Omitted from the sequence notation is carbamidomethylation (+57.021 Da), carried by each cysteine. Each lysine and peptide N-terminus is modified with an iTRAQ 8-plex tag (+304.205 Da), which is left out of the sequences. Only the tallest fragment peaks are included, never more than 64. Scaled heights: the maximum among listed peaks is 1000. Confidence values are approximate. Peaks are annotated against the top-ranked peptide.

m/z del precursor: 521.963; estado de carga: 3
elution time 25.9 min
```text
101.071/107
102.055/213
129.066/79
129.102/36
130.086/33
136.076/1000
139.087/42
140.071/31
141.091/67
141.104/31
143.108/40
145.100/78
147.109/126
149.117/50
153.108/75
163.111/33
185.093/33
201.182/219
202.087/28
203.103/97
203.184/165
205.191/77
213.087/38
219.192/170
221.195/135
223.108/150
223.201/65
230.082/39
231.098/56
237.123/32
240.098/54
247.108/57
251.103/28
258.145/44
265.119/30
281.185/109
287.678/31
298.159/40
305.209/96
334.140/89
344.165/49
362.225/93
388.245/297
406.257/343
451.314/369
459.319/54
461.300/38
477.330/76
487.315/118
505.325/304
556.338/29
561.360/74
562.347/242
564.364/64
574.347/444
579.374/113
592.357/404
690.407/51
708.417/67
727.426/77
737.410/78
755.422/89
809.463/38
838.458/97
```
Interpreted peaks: y1+ +K at 451.314; y2+ +Q at 579.374; y3+ +E at 708.417; y4+ +T at 809.463; b1+ +T at 406.257; b2+ +V at 505.325; b3+ +S at 592.357; b4+ +Y at 755.422; y2-H2O+ at 561.360; y2-NH3+ at 562.347; y3-H2O+ at 690.407; b2-H2O+ at 487.315; b3-H2O+ at 574.347; b4-H2O+ at 737.410; b5-H2O+ at 838.458; a2+ at 477.330; a3+ at 564.364; a4+ at 727.426; TE-CO internal at 203.103; TE-H2O internal at 213.087; SY-CO internal at 223.108; TE internal at 231.098; YT-CO internal at 237.123; YT-H2O internal at 247.108; SY internal at 251.103; YT internal at 265.119; immonium Q at 101.071; immonium E at 102.055; immonium Y at 136.076; whole tag at 305.209
Shortlist:
1) TVSYTEQK (confidence 99%)
Modified residues: only the fixed ones | Molecular formula: C55[13C]14H114N16[15N]2O22 | Share of listed intensity explained: 66% | Bonds covered: 7 of 7 | Observed mass: 1562.867 Da | Residues the ladder does not order: none

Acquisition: The material is from Capra hircus. Recorded for this sample: strain: Anhui white goat; material: ovary; itraq mix: prepubertal and pubertal ovaries. Digestion protease: trypsin. Run on Q Exactive HF.